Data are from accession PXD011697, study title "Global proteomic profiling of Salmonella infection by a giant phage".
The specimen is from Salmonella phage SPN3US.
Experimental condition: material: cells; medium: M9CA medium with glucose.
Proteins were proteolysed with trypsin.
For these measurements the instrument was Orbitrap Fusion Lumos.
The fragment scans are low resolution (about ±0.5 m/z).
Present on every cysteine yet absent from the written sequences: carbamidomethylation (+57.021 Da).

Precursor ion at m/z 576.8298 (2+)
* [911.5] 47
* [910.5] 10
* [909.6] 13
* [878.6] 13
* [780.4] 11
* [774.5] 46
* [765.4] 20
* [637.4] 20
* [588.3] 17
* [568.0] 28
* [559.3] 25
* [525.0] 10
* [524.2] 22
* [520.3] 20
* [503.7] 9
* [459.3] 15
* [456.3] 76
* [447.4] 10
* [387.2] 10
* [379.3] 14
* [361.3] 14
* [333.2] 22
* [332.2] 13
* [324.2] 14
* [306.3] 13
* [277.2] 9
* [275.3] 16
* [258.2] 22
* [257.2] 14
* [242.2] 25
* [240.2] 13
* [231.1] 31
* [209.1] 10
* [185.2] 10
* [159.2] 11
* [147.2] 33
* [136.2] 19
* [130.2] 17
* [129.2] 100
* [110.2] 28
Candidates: {"LKHWEAIQK": 0.99}
Mods: none; Formula: C54H85N15O13; Calculated monoisotopic mass: 1151.6451 Da; Precursor error: -0.1 ppm; Share of listed intensity explained: 64%; Bond coverage: 8 of 8; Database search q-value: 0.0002; Order taken from the database: none
Annotation: [(147.2, "y1"), (275.3, "y2"), (459.3, "y4"), (588.3, "y5"), (774.5, "y6"), (911.5, "y7"), (456.3, "y7++"), (520.3, "y8++"), (242.2, "b2"), (379.3, "b3"), (765.4, "b6"), (878.6, "b7"), (129.2, "y1-H2O"), (257.2, "y2-H2O"), (258.2, "y2-NH3"), (361.3, "b3-H2O"), (568.0, "parent-H2O++"), (110.2, "imm. H"), (159.2, "imm. W")]